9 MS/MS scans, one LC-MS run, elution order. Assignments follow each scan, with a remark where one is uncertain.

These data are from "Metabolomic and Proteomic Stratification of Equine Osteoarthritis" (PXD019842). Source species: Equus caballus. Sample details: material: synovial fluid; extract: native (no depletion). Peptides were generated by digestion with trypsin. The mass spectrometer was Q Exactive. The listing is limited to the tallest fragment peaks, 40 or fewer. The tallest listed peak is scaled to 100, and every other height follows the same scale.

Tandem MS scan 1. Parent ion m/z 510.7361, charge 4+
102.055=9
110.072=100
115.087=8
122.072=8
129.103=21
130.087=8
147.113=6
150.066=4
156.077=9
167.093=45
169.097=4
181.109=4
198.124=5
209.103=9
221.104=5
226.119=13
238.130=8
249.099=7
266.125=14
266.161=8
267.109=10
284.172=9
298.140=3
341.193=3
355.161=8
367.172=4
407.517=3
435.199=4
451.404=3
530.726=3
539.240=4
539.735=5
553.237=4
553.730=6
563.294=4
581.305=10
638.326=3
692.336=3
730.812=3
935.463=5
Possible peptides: {"H(cam)ATKDDNEHPQEPAEHK": "25%", "(cam)-HATKDDNEHPQEPAEHK": "15%"}
Interpreted peaks, taking the likeliest candidate:
102.06 imm E
110.07 imm H
129.10 y(1)-H2O
130.09 y(1)-NH3
147.11 y(1)
167.09 a(1)
169.10 internal PA
198.12 internal PQ-CO
226.12 internal PQ
238.13 a(2)
249.10 internal EH-H2O
266.13 b(2)
266.16 y(2)-H2O
267.11 internal EH
284.17 y(2)
298.14 internal EPA
355.16 internal PQE
367.17 b(3)
435.20 internal PAEH
553.24 b(9)++
563.29 y(5)-H2O
581.31 y(5)
692.34 y(6)-H2O
935.46 y(8)

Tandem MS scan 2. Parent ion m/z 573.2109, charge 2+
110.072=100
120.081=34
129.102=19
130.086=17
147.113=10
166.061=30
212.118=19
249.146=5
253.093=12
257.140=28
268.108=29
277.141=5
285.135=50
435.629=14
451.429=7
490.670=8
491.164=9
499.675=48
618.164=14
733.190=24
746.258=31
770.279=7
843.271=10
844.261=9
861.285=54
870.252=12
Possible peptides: none found

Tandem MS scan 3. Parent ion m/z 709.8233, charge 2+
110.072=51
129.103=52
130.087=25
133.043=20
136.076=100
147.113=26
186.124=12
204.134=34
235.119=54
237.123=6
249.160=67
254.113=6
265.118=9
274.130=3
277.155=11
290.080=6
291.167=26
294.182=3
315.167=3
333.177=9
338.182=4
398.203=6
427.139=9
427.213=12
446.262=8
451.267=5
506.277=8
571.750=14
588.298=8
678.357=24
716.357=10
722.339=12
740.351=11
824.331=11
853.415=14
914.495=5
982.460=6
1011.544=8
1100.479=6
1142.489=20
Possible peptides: {"YIC(cam)EHQD(-h2o)SISGK": "50%", "YIC(cam)EHQDS(-h2o)ISGK": "40%"}
Interpreted peaks, taking the likeliest candidate:
110.07 imm H
129.10 y(1)-H2O
130.09 y(1)-NH3
133.04 imm C(cam)
136.08 imm Y
147.11 y(1)
186.12 y(2)-H2O
204.13 y(2)
249.16 a(2)
277.16 b(2)
290.08 internal C(cam)E
291.17 y(3)
427.14 internal C(cam)EH
427.21 y(8)++
571.75 y(10)++
588.30 y(6)
716.36 y(7)
853.42 y(8)
982.46 y(9)
1142.49 y(10)

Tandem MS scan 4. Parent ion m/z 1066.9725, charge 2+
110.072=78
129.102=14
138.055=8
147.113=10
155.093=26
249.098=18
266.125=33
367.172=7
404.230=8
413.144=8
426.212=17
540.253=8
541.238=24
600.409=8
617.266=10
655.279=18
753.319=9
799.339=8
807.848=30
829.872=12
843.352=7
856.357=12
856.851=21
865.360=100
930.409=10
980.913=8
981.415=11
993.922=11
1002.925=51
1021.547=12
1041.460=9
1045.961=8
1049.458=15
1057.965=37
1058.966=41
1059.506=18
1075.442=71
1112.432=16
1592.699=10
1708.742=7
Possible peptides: {"HQTVEQNTDGRNPDDWAK plus a sodium ion in place of a proton (+21.982 Da), site not determined": "40%"}
Interpreted peaks:
110.07 imm H
129.10 y(1)-H2O
147.11 y(1)
249.10 b(2)-NH3
266.13 b(2)
367.17 b(3)
404.23 y(3)
541.24 y(4)
753.32 y(6)
856.36 b(15)-H2O++
856.85 b(15)-NH3++
865.36 b(15)++
993.92 b(17)++
1057.97 p-H2O++
1592.70 b(14)

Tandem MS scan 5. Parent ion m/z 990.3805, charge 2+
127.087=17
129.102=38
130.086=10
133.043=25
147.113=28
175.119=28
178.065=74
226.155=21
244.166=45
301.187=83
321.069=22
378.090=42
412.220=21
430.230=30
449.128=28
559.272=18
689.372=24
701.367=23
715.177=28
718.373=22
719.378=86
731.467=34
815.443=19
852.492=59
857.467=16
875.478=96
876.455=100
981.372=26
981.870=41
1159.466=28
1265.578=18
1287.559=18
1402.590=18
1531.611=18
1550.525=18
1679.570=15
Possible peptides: {"C(cam)C(cam)GAEDKEAC(cam)FAEEGPK plus a sodium ion in place of a proton (+21.982 Da), site not determined": "90%"}
Interpreted peaks:
129.10 y(1)-H2O
130.09 y(1)-NH3
133.04 a(1)
147.11 y(1)
226.16 y(2)-H2O
244.17 y(2)
301.19 y(3)
321.07 b(2)
378.09 b(3)
412.22 y(4)-H2O
430.23 y(4)
449.13 b(4)
559.27 y(5)
981.37 p-H2O++
981.87 p-NH3++
1159.47 y(10)
1287.56 y(11)
1402.59 y(12)
1550.53 b(13)
1679.57 b(14)

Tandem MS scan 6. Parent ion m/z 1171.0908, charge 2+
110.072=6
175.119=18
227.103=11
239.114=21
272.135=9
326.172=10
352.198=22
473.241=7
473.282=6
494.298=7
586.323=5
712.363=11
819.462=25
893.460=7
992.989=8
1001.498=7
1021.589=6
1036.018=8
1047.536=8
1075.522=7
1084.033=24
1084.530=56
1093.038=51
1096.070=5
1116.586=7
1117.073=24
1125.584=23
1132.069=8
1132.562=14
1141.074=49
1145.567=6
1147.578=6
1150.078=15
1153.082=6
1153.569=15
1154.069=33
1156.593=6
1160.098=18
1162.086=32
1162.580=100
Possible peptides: unknown

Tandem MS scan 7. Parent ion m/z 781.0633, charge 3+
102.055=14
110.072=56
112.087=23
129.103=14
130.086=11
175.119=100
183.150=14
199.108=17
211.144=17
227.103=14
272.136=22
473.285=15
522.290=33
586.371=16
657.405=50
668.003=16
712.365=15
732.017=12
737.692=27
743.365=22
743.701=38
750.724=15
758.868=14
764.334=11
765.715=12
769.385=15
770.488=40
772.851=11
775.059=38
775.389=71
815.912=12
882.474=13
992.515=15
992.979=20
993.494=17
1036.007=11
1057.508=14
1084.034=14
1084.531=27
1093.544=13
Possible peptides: {"LPESERLPC(cam)SENHLALALNR with a sodium ion in place of a proton (+21.982 Da) (unlocalised)": "40%"}
Interpreted peaks:
102.06 imm E
110.07 imm H
112.09 imm R-NH3
175.12 y(1)
183.15 a(2)
199.11 internal PE-CO
211.14 b(2)
227.10 internal PE
272.14 y(2)-NH3
473.29 y(4)
586.37 y(5)
657.41 y(6)
668.00 y(17)+++
712.37 b(6)
743.37 y(19)+++
743.70 y(19)+++ M+1
758.87 y(13)++
770.49 y(7)
775.06 p-H2O+++
775.39 p-NH3+++
992.98 y(17)-NH3++
1057.51 y(18)-NH3++
1084.03 b(19)++
1084.53 b(19)++ M+1

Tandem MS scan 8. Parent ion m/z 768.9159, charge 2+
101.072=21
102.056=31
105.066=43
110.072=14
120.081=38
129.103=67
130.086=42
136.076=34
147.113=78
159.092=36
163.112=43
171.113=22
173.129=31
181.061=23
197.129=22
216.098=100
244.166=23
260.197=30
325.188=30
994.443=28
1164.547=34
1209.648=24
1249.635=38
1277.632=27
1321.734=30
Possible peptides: {"SQLDSLAQEVALLK with a sodium ion in place of a proton (+21.982 Da); the site is not settled": "40%"}
Interpreted peaks:
101.07 imm Q
102.06 imm E
129.10 y(1)-H2O
130.09 y(1)-NH3
147.11 y(1)
171.11 internal VA
216.10 b(2)
260.20 y(2)
994.44 b(9)
1164.55 b(11)
1249.64 a(12)
1277.63 b(12)
1321.73 y(12)

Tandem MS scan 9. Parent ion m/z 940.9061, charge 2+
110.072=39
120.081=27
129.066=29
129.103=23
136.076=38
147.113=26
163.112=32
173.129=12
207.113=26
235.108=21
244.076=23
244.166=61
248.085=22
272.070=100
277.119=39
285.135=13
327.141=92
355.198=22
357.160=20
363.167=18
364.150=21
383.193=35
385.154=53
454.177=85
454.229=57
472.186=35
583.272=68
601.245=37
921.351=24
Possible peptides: {"Q(-nh3)C(cam)LSFELVDAC(cam)TFHGN": "40%"}
Interpreted peaks:
110.07 imm H
120.08 imm F
207.11 internal SF-CO
235.11 internal SF
244.08 a(2)
272.07 b(2)
277.12 internal FE
285.14 internal FH
327.14 y(3)
357.16 a(3)
364.15 internal SFE
385.15 b(3)
454.18 b(4)-H2O
472.19 b(4)
601.25 b(5)-H2O
921.35 y(8)